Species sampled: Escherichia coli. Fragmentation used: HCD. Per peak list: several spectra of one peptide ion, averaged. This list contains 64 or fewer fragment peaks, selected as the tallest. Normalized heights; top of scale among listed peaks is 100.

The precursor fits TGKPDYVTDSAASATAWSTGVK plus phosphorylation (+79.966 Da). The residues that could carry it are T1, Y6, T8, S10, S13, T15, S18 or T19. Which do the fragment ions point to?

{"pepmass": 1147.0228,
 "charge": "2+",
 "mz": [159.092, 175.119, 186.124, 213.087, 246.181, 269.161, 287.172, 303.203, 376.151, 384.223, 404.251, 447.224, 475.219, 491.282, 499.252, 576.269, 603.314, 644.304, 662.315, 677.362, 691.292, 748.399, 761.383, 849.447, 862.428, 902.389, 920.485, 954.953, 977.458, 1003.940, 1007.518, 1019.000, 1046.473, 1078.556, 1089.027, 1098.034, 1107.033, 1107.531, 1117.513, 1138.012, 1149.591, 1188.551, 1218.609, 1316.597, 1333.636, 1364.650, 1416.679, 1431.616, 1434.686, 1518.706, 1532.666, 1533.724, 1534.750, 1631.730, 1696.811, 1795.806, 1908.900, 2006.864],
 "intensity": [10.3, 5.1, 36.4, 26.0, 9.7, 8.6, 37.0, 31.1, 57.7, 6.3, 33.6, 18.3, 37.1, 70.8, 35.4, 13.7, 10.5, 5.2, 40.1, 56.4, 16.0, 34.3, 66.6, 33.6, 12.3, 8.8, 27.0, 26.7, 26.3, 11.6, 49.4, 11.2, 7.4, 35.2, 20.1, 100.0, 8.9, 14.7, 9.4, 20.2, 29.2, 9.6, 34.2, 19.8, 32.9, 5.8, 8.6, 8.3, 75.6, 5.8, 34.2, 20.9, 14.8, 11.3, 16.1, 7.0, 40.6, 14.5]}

Compatible with b8 at 862.428, b9 at 977.458 and y13 at 1316.597: S10. Not compatible: T8. y10 at 1007.518, y11 at 1078.556 and y12 at 1149.591 can be matched with the modification on S10, but not with it on S13. A fit to b6 at 662.315, b7 at 761.383 and y15 at 1532.666 is obtained with S10 and not with Y6. The modification is placed on S10, which gives TGKPDYVTDS(+79.97)AASATAWSTGVK.

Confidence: secure
Ions assigned: 159.092 is immonium W, 186.124 is GK internal, 213.087 is PD internal, 246.181 is y2, 269.161 is b3-H2O, 287.172 is b3, 303.203 is y3, 376.151 is PDY internal, 384.223 is b4, 404.251 is y4, 475.219 is PDYV internal, 491.282 is y5, 499.252 is b5, 576.269 is PDYVT internal, 644.304 is b6-H2O, 662.315 is b6, 677.362 is y6, 691.292 is PDYVTD internal, 748.399 is y7, 761.383 is b7, 849.447 is y8, 862.428 is b8, 920.485 is y9, 954.953 is y19-H3PO4^2+, 977.458 is b9, 1003.940 is y19^2+, 1007.518 is y10, 1019.000 is y20-H3PO4^2+, 1046.473 is b10-H3PO4, 1078.556 is y11, 1098.034 is prec-H3PO4^2+, 1117.513 is b11-H3PO4, 1138.012 is prec-H2O^2+, 1149.591 is y12, 1188.551 is b12-H3PO4, 1218.609 is y13-H3PO4, 1316.597 is y13, 1333.636 is y14-H3PO4, 1431.616 is y14, 1434.686 is y15-H3PO4, 1518.706 is b16-H3PO4, 1532.666 is y15, 1631.730 is y16, 1696.811 is y17-H3PO4, 1908.900 is y19-H3PO4, 2006.864 is y19